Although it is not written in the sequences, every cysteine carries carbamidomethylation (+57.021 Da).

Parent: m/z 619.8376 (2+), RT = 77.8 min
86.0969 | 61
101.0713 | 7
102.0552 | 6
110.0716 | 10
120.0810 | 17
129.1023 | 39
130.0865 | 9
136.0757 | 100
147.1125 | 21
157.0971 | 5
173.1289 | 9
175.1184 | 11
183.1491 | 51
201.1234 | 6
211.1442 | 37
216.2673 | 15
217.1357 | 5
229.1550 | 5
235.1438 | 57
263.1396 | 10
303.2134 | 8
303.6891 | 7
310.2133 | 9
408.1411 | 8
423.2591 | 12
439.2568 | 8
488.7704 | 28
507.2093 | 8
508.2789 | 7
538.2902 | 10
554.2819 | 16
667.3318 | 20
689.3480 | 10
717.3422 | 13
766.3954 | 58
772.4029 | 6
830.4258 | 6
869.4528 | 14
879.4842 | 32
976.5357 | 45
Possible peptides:
1. VYPLVEDYIK, 0.99
Modified residues: none; Precursor error: +1.0 ppm; Backbone bonds with an ion: 7 of 9; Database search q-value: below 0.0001; Protein's organism: Streptococcus mutans; Neutral mass: 1237.661 Da
Peak annotations:
- immonium L/I, 86.10
- immonium E, 102.06
- y1-H2O, 129.10
- y1-NH3, 130.09
- immonium Y, 136.08
- y1, 147.11
- int(PL-CO), 183.15
- int(PL), 211.14
- a2, 235.14
- b2, 263.14
- int(PLV), 310.21
- int(EDY), 408.14
- y3, 423.26
- int(PLVE), 439.26
- y8(2+), 488.77
- int(VEDY), 507.21
- y4, 538.29
- int(PLVED), 554.28
- y5, 667.33
- int(PLVEDY), 717.34
- y6, 766.40
- y7, 879.48
- y8, 976.54

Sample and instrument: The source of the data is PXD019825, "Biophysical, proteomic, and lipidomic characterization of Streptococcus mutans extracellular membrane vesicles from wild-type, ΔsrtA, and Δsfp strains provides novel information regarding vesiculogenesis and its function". The sample was taken from Streptococcus mutans serotype C. Conditions of this sample: material: cytoplasmic membrane; medium: Terleckyj defined medium; genotype: wild type. The peptides result from digestion with trypsin. Spectra from Q Exactive HF.